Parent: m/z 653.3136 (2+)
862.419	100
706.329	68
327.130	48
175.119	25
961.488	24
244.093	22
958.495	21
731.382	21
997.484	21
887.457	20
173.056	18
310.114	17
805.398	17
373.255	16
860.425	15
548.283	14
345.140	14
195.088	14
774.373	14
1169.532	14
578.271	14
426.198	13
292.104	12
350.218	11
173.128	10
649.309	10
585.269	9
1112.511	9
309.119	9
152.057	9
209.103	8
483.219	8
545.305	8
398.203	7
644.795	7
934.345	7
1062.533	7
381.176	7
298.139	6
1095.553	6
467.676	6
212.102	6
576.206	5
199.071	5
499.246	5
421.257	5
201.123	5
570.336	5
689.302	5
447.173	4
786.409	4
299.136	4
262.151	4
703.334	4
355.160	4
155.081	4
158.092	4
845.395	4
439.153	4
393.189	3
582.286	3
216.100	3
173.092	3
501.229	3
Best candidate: DGATVGVGAGQMSR 99%
Elemental formula: C51H88N18O20S; Precursor error: -1.3 ppm; Share of listed intensity explained: 56%; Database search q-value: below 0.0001; Observed mass: 1304.613 Da
Annotated peaks: 175.119: y1 | 262.151: y2 | 393.189: y3 | 578.271: y5 | 649.309: y6 | 706.329: y7 | 805.398: y8 | 862.419: y9 | 961.488: y10 | 1062.533: y11 | 173.056: b2 | 244.093: b3 | 345.140: b4 | 501.229: b6 | 158.092: y1-NH3 | 689.302: y7-NH3 | 845.395: y9-NH3 | 327.130: b4-H2O | 426.198: b5-H2O | 483.219: b6-H2O | 582.286: b7-H2O | 216.100: a3 | 644.795: precursor-NH3++ | 155.081: int AT-H2O | 173.092: int AT | 173.128: int TV-CO | 201.123: int TV
Likely also present: HGDHEWGDVVR/2 at m/z 653.80, with 195.088: b2 | 310.114: b3 | 373.255: y3 | 447.173: b4 | 545.305: y5 | 731.382: y6 | 860.425: y7 | 934.345: b8 | 997.484: y8 | 1112.511: y9 | 1169.532: y10

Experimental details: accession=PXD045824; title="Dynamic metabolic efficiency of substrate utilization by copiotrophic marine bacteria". Species in the dataset: Alteromonas macleodii and Ruegeria pomeroyi DSS-3. Sample conditions: strain: DSS-3; material: cells; medium: glucose + acetate. Digestion enzyme: trypsin. The spectra were recorded on Orbitrap Fusion.